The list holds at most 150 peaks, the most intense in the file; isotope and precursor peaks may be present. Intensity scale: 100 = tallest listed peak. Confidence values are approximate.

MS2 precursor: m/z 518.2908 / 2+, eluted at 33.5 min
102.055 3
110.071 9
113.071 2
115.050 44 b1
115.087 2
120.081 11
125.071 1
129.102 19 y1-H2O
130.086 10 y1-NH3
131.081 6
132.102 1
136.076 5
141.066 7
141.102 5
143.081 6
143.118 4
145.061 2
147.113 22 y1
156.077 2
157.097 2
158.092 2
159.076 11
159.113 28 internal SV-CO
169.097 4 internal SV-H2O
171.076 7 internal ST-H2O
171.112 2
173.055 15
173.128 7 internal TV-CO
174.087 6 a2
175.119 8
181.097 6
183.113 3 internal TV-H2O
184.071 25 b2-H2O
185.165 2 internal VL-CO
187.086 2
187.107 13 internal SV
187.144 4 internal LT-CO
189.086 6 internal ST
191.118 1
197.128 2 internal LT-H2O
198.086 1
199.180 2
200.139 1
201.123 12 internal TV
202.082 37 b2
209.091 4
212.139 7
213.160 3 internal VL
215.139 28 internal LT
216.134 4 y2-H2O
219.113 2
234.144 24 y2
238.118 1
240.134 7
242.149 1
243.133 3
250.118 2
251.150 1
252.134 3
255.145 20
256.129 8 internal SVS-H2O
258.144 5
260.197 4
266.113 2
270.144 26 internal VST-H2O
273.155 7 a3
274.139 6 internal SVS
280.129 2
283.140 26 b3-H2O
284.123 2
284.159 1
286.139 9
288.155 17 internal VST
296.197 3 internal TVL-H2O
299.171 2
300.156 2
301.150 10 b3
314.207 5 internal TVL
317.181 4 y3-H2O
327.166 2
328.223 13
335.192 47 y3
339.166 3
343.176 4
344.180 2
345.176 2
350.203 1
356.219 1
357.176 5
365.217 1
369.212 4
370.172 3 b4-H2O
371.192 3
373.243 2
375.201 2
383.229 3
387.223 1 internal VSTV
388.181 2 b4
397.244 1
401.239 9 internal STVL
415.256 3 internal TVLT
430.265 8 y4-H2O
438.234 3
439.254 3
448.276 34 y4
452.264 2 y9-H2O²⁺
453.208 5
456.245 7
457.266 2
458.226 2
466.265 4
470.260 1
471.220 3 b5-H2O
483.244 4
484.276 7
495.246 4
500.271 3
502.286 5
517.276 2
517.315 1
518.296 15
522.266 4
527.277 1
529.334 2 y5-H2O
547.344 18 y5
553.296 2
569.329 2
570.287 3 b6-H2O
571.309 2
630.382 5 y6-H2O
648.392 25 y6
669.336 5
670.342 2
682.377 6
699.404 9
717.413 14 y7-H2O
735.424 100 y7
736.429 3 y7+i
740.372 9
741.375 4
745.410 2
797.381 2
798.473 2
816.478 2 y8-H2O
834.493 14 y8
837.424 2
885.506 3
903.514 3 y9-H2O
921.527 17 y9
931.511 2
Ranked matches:
#1 [Carbamyl]-ASVSTVLTSK (firm, 99%)
Modified residues: carbamylation on the N-terminus; Chemical formula: C43H78N12O17; Precursor mass error: +6.0 ppm; Matched intensity: 66%; Organism: Homo sapiens; Residues whose order the peaks leave open: none

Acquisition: Source species: Homo sapiens. Conditions of this sample: clinical group: histologically normal; time: adult; material: lung; extract: basic reversed-phase peptide fractionation; method: basic reversed-phase fractionation, LTQ Orbitrap Velos; fraction: 07. The peptide ions were fragmented by HCD.